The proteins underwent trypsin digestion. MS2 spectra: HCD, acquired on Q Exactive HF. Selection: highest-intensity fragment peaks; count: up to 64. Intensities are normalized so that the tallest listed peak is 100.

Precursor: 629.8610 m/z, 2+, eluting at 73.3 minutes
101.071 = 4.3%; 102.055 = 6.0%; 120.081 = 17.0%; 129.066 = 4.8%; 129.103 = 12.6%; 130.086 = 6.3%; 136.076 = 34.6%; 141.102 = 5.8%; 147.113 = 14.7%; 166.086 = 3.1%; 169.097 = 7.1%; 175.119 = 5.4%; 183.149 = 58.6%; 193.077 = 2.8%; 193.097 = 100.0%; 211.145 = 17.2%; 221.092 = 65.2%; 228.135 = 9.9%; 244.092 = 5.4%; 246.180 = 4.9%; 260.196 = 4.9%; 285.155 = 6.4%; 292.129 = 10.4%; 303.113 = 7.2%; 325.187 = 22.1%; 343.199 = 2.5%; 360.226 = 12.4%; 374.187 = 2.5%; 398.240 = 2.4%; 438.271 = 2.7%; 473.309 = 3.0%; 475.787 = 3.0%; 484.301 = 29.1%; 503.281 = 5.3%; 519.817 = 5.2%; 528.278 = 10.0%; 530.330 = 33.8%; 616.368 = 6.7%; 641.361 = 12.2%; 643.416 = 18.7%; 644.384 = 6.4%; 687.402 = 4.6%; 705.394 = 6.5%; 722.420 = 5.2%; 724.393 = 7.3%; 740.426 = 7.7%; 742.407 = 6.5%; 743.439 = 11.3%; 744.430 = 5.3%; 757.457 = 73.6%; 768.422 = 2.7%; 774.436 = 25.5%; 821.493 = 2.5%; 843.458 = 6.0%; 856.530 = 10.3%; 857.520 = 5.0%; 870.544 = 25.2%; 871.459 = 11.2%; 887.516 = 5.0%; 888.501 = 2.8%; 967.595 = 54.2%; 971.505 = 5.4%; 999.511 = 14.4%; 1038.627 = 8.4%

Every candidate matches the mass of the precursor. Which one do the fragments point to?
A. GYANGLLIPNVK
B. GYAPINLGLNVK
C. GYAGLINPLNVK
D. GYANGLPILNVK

B - GYAPINLGLNVK.

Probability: 0.99
Marked peaks: 129.103 y1-H2O, 130.086 y1-NH3, 136.076 imm Y, 141.102 int AP-CO, 147.113 y1, 169.097 int AP, 183.149 int PI-CO, 193.097 a2, 211.145 int PI, 221.092 b2, 228.135 int IN, 246.180 y2, 285.155 int NLG, 292.129 b3, 325.187 int PIN, 343.199 y3-NH3, 360.226 y3, 398.240 int INLG, 438.271 int PINL, 473.309 y4, 475.787 y9-NH3²⁺, 484.301 y9²⁺, 519.817 y10²⁺, 530.330 y5, 643.416 y6, 740.426 y7-NH3, 757.457 y7, 870.544 y8, 967.595 y9, 1038.627 y10